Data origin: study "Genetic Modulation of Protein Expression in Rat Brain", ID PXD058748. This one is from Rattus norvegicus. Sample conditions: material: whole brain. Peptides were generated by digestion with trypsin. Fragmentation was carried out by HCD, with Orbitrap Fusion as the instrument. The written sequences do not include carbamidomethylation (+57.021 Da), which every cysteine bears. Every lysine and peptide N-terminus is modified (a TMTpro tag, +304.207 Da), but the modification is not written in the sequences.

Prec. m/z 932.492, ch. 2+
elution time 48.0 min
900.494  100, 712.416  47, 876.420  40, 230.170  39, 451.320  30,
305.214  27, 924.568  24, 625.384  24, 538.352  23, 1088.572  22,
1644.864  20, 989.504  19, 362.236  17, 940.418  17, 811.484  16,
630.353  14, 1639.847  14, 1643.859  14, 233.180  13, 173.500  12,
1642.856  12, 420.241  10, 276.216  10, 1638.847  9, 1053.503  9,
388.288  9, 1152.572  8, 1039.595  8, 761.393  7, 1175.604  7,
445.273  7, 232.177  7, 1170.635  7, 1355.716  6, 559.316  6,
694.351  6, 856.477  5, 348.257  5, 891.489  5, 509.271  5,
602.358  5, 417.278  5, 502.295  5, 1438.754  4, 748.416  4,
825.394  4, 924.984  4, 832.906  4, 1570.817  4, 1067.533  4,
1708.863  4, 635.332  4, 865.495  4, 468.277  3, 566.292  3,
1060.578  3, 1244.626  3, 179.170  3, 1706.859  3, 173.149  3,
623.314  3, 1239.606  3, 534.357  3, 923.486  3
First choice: GM(ox)GGAMDLVSSSK
Probability correct: 99%
Alternative assignments: nothing close
PTMs: oxidation on M2 | Monoisotopic mass: 1862.9727 Da | Explained intensity: 68% | Organism: Rattus norvegicus | Precursor neutral mass: 1862.969 Da
Ion assignments: {"900.494": "prec-CH4SO++", "712.416": "y4+", "876.420": "b7-CH4SO+", "451.320": "y1+", "305.214": "cleaved tag", "924.568": "y6+", "625.384": "y3+", "538.352": "y2+", "1088.572": "b9-CH4SO+", "989.504": "b8-CH4SO+", "362.236": "b1+", "940.418": "b7+", "811.484": "y5+", "630.353": "b5-CH4SO+", "1053.503": "b8+", "1152.572": "b9+", "1039.595": "y7+", "761.393": "b6-CH4SO+", "1175.604": "b10-CH4SO+", "445.273": "b2-CH4SO+", "1170.635": "y8+", "1355.716": "y11+", "559.316": "b4-CH4SO+", "694.351": "b5+", "509.271": "b2+", "502.295": "b3-CH4SO+", "1438.754": "y12-CH4SO+", "825.394": "b6+", "566.292": "b3+", "623.314": "b4+", "1239.606": "b10+", "923.486": "prec-H2O++"}